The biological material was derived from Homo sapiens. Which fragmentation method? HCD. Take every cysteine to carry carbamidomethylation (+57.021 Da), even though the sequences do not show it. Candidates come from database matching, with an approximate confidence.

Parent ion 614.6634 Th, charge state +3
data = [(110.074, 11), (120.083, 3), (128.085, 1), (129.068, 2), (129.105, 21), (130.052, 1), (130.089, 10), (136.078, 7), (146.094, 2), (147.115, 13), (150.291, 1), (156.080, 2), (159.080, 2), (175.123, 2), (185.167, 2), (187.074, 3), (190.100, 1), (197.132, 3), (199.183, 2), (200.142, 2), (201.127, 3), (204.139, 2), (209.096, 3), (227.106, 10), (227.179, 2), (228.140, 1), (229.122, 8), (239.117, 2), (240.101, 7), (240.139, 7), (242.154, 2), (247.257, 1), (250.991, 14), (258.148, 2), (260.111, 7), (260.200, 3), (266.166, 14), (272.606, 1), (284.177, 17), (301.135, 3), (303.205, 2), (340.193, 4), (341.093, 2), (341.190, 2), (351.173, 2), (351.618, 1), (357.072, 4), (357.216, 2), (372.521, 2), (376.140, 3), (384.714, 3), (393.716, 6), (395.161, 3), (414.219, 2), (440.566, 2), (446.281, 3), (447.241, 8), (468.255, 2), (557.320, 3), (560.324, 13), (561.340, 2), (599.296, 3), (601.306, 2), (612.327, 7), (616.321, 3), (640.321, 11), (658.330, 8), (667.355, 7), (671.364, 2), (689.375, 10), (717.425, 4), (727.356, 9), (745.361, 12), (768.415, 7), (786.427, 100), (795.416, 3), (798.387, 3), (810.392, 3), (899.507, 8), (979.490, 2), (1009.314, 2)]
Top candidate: [Acetyl]-REKVEMQLPELYHK (firm, 99%)
Modified residues: acetylation on the N-terminus
Precursor error: +9.7 ppm
From protein: Voltage-gated potassium channel subunit beta-3 (KCNAB3, O43448)
Position in protein: 263-276
Precursor neutral mass: 1840.968 Da
Order not fixed by the main ion series: R1-Q7
Labelled peaks: H immonium (110.074), y1-18 (129.105), y1-17 (130.089), Y immonium (136.078), y1 (147.115), int. VE-28 (201.127), int. PE-18 (209.096), int. PE (227.106), int. VE (229.122), int. EK-18 (240.139), int. QL (242.154), int. EK (258.148), int. MQ (260.111), y2-18 (266.166), y2 (284.177), int. YH (301.135), int. LPE (340.193), int. EKV (357.216), y6-18^2 (384.714), y6^2 (393.716), int. LYH (414.219), y3 (447.241), int. QLPE (468.255), y4 (560.324), int. PELYH (640.321), b5-17 (667.355), y5-18 (671.364), y5 (689.375), y6-18 (768.415), y6 (786.427), b6-17 (798.387), y7 (899.507)